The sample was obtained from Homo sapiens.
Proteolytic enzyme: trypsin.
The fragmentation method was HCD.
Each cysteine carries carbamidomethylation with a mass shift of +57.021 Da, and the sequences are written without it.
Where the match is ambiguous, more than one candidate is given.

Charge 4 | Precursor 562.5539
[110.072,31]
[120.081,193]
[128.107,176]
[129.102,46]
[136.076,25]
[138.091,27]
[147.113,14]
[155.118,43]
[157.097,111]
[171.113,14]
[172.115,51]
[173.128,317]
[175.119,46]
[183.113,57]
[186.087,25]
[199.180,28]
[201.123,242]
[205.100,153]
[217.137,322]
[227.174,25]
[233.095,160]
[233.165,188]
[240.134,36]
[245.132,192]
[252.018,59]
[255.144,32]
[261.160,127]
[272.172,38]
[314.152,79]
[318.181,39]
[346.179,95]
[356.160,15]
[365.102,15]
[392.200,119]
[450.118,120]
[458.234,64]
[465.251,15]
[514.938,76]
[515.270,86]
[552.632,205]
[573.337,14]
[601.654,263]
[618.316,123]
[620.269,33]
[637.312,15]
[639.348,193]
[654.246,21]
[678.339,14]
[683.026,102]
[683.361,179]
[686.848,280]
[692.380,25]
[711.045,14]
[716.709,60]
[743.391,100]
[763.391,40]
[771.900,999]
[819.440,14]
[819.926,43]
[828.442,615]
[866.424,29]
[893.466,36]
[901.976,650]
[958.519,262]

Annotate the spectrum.
110.072 -> Imm-H, 120.081 -> Imm-F, 171.113 -> internal LG, 173.128 -> a2, 175.119 -> y1, 183.113 -> b2-H2O, 201.123 -> b2, 205.100 -> internal TM-CO, 217.137 -> internal ML-CO, 233.095 -> internal TM, 233.165 -> internal LF-CO, 245.132 -> internal ML, 255.144 -> y2-NH3, 261.160 -> internal LF, 272.172 -> y2, 314.152 -> b3-H2O, 318.181 -> internal FLG, 346.179 -> internal TML, 392.200 -> internal MLF, 458.234 -> y11^3, 514.938 -> y13^3, 515.270 -> y13^3 iso1, 552.632 -> y14^3, 601.654 -> y15^3, 618.316 -> y10^2, 637.312 -> y5, 639.348 -> y16^3, 678.339 -> y11-NH3^2, 683.026 -> y17^3, 683.361 -> y17^3 iso1, 686.848 -> y11^2, 716.709 -> y18^3, 743.391 -> y12^2, 763.391 -> y13-NH3^2, 771.900 -> y13^2, 819.440 -> y14-H2O^2, 819.926 -> y14-NH3^2, 828.442 -> y14^2, 866.424 -> y7, 893.466 -> y15-NH3^2, 901.976 -> y15^2, 958.519 -> y16^2

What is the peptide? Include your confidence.
VTMLFLGLHNVRQTSMFPR (prob. 0.99)